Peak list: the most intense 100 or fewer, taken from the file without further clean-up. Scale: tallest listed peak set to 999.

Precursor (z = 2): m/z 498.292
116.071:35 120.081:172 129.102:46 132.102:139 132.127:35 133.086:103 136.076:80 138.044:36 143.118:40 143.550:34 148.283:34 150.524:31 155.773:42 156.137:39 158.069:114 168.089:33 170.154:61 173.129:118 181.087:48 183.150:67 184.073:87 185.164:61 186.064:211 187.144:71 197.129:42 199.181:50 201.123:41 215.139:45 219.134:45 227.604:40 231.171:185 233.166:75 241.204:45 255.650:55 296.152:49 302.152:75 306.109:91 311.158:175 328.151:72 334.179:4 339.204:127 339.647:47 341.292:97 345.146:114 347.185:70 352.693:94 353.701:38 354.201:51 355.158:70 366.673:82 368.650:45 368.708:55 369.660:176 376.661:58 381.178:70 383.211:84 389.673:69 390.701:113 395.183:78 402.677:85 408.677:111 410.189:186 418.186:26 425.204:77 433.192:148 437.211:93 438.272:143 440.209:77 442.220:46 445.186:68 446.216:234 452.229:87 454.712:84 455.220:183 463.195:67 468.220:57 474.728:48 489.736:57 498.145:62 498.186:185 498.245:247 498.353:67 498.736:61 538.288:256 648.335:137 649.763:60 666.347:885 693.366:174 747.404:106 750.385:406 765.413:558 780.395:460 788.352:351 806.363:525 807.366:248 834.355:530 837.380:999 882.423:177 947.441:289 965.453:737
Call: PETPIQVVL
Confidence in the match: near certain, 99%
Could also be: none
Molecular formula: C46H78N10O14 | Theoretical neutral mass: 994.5699 Da | Cleavages seen: 6 of 8 | Protein match: Kinesin-like protein KIF12 (KIF12, Q96FN5) | Taxon: Homo sapiens | Neutral mass: 994.569 Da | Order not shown by the fragments: P1-T3
Fragment annotation:
- 132.102: y1
- 231.171: y2
- 328.151: b3
- 425.204: b4
- 538.288: b5
- 648.335: b6-H2O
- 666.347: b6
- 747.404: b7-H2O
- 765.413: b7

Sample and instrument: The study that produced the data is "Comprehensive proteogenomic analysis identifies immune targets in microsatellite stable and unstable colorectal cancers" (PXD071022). The biological material was derived from Homo sapiens. Recorded for this sample: material: primary tumor tissue (colon); clinical group: colorectal adenocarcinoma; extract: HLA class I peptides (W6/32 immunoprecipitation). The spectra come from peptides that were not subjected to protease digestion. MS/MS acquired on Orbitrap Ascend.